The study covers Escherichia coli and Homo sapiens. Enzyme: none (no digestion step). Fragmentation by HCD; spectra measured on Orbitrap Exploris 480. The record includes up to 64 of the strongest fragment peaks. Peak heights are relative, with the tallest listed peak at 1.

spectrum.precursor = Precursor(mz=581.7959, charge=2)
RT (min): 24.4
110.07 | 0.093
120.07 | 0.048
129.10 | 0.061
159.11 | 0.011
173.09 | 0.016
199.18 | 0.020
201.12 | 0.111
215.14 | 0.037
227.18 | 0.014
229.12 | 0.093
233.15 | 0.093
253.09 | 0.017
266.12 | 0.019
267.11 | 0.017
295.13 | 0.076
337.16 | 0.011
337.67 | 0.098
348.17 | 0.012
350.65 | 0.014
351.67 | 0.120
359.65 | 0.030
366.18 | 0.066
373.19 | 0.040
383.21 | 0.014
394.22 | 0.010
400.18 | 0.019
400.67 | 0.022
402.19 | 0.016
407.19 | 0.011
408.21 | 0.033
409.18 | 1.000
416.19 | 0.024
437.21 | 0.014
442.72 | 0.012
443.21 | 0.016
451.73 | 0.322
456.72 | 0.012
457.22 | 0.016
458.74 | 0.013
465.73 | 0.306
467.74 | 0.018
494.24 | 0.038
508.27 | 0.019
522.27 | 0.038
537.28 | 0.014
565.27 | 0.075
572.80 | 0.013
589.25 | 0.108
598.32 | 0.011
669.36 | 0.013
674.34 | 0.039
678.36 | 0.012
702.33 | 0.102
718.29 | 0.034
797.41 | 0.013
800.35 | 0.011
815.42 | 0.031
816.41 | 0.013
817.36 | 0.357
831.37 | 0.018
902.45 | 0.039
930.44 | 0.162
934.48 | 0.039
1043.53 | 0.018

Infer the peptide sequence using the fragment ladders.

Converting the precursor at m/z 581.7959 (2+) to neutral mass gives 1161.577 Da.

y ladder as read from the C-terminus, with water plus a proton (19.018) as the base:
y1 120.07: +101.05 = T
y2 233.15: +113.08 = L/I
y? 598.32: +365.17 = residues not identified by this step
y? 669.36: +71.04 = A
y? 797.41: +128.05 = Q
y? 934.48: +137.07 = H
Subtracting the last y ion from MH+: 228.10 = a gap consistent with D + L/I, or E + V, or M + P, or N + N

From the N-terminus, the b series, with one proton (1.007) as its origin:
b2 229.12: +228.11 = a gap consistent with D + L/I, or E + V, or M + P
b3 366.18: +137.06 = H
b4 494.24: +128.06 = Q
b5 565.27: +71.03 = A
b6 702.33: +137.06 = H
b7 817.36: +115.03 = D
b8 930.44: +113.08 = L/I
b9 1043.53: +113.09 = L/I
Mass difference, last b ion to MH+ minus H2O: 101.04 = T

The steps fix [gap 228.11]HQAHDLLT, where a mass stands for residues that they leave open. L stands for leucine or isoleucine, which have the same mass.

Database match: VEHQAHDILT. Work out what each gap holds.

Gap 228.11 -> VE (228.111)
Total: 1161.578 Da calculated, 1161.577 Da from the precursor.

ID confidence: very strong
Fragment matches: 120.07 [y1], 233.15 [y2], 598.32 [y5], 669.36 [y6], 797.41 [y7], 934.48 [y8], 467.74 [y8²⁺], 229.12 [b2], 366.18 [b3], 494.24 [b4], 565.27 [b5], 702.33 [b6], 351.67 [b6²⁺], 817.36 [b7], 409.18 [b7²⁺], 930.44 [b8], 465.73 [b8²⁺], 1043.53 [b9], 522.27 [b9²⁺], 215.14 [y2-H2O], 458.74 [y8-H2O²⁺], 348.17 [b3-H2O], 400.18 [b7-H2O²⁺], 400.67 [b7-NH3²⁺], 456.72 [b8-H2O²⁺], 201.12 [a2], 537.28 [a5], 674.34 [a6], 902.45 [a8], 572.80 [parent-H2O²⁺], 199.18 [internal-IL-CO], 227.18 [internal-IL], 253.09 [internal-HD], 266.12 [internal-HQ], 267.11 [internal-EH], 337.16 [internal-HQA], 437.21 [internal-AHDI], 110.07 [imm. H]